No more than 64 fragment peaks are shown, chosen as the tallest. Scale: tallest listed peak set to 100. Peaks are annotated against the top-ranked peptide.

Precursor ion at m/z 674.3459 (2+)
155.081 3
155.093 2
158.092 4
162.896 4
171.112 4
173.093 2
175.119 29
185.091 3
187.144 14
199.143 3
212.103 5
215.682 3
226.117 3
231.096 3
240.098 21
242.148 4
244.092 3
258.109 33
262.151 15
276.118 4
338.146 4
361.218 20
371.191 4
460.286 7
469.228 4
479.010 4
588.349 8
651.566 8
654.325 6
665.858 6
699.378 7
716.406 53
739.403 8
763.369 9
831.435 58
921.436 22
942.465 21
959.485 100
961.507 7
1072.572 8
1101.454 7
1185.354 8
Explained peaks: y1 at 175.119, y2 at 262.151, y3 at 361.218, y4 at 460.286, y5 at 588.349, y6 at 716.406, y7 at 831.435, y8 at 959.485, y9 at 1072.572, b3 at 276.118, y1-NH3 at 158.092, y6-NH3 at 699.378, y8-NH3 at 942.465, b3-H2O at 258.109, b4-H2O at 371.191, int(VV) at 199.143, int(IQ) at 242.148, int(QD) at 244.092
Rank 1: SSTIQDQQVVSR [secure, 99%]
Mods: none; Molecular formula: C54H94N18O22; Intensity explained: 70%; Bond coverage: 9 of 11; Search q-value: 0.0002; Residues whose order the peaks leave open: S1-T3

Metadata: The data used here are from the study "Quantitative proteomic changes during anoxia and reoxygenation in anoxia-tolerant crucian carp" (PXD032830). Tissue lysis, acetone precipitation, reduction and alkylation, trypsin digestion, ZipTip C18 cleanup; nano-LC on a 50 cm PepMap C18 column with a Q Exactive, data-dependent top-10 HCD, label-free quantification. The sample: organism: Carassius carassius. The sample was digested using trypsin. Spectra were acquired on Q Exactive.